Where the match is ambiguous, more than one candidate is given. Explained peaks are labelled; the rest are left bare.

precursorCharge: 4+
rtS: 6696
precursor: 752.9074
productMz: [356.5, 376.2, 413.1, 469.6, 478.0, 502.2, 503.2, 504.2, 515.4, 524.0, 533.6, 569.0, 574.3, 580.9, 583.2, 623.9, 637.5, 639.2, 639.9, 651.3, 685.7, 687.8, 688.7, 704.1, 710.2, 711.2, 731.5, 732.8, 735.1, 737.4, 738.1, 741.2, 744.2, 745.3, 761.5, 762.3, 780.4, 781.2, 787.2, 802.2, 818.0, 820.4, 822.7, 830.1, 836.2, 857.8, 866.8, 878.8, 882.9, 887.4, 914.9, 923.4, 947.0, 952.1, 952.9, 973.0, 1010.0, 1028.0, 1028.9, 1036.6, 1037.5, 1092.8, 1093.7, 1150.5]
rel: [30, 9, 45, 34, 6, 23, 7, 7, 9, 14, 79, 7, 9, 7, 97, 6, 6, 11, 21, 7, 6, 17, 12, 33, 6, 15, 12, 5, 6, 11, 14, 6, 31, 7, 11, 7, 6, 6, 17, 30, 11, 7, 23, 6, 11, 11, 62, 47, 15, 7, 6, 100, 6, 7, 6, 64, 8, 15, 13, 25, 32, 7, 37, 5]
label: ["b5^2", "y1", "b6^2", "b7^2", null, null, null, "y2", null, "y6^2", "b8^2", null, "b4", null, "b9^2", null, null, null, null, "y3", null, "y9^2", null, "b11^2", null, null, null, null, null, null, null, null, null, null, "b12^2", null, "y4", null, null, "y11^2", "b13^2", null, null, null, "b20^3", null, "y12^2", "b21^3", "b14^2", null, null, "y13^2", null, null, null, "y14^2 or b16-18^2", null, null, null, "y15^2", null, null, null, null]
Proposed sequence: [TMT6plex]-AATTHLLQVLEDLEQAHEEFQK[TMT6plex] [near certain]
Calculated mass: 3007.6020 Da
Mass error: -0.5 ppm
Share of listed intensity explained: 62%
Bond coverage: 16 of 21
Precursor neutral mass: 3007.600 Da
Order not shown by the fragments: A1-T4, Q15-A16, H17-E18

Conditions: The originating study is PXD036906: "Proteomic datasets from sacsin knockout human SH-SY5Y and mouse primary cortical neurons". Taxon: Mus musculus. Proteins were cut into peptides with trypsin. Spectra were acquired by CID fragmentation. Expect fragment mass errors of up to 0.5 m/z.